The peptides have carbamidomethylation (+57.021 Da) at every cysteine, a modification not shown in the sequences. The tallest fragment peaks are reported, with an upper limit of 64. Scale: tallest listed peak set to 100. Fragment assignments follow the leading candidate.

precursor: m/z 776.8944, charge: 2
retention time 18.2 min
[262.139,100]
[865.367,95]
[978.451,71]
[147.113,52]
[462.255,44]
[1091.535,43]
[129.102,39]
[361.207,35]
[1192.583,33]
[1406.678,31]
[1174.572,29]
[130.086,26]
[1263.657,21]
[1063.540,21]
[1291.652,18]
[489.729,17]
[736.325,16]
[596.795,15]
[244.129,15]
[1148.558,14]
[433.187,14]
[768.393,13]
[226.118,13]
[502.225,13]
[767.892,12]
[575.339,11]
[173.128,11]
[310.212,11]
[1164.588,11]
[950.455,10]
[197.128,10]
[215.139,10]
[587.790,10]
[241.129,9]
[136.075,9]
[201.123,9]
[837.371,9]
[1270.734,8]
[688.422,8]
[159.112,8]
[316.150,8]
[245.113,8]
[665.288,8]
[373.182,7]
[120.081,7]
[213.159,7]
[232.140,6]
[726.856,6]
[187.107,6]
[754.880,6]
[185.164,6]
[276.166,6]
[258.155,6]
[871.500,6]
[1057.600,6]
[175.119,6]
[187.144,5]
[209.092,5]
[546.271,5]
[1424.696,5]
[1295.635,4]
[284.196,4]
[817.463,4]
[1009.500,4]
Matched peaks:
* 147.113 = y1 +K
* 262.139 = y2 +D
* 361.207 = y3 +V
* 462.255 = y4 +T
* 575.339 = y5 +L
* 688.422 = y6 +L
* 817.463 = y7 +E
* 1295.635 = y11
* 258.155 = b2 +TR
* 373.182 = b3 +D
* 502.225 = b4 +E
* 665.288 = b5 +Y
* 736.325 = b6 +A
* 865.367 = b7 +E
* 433.187 = b7++
* 978.451 = b8 +L
* 489.729 = b8++
* 1091.535 = b9 +L
* 546.271 = b9++
* 1192.583 = b10 +T
* 596.795 = b10++
* 1291.652 = b11 +V
* 1406.678 = b12 +D
* 129.102 = y1-H2O
* 130.086 = y1-NH3
* 244.129 = y2-H2O
* 245.113 = y2-NH3
* 241.129 = b2-NH3
* 1174.572 = b10-H2O
* 587.790 = b10-H2O++
* 837.371 = a7
* 950.455 = a8
* 1063.540 = a9
* 1164.588 = a10
* 1263.657 = a11
* 767.892 = p-H2O++
* 173.128 = int. TV-CO
* 187.144 = int. LT-CO
* 197.128 = int. LT-H2O
* 201.123 = int. TV
* 215.139 = int. LT
* 316.150 = int. TVD
* 136.075 = imm. Y
* 768.393 = p-H2O++ isotope
Matches:
  TRDEYAELLTVDK (prob. 99%)
Chemical formula: C67H109N17O25
Monoisotopic mass: 1551.7781 Da
Precursor mass error: -2.4 ppm
Cleavages seen: 11 of 12
Protein: PpiC-type peptidyl-prolyl cis-trans isomerase (Cthe_0351, A3DCB0)
Taxon: Acetivibrio thermocellus

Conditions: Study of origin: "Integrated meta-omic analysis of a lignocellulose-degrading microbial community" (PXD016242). Sample conditions: organism: SEM1b microbial consortium (Ruminiclostridium thermocellum, Coprothermobacter proteolyticus, Methanothermobacter thermautotrophicus and others); material: cells from culture; medium: spruce cellulose medium; time: 18 h. Enzymatic digestion was performed using trypsin. Spectra from Q Exactive, fragmentation method HCD.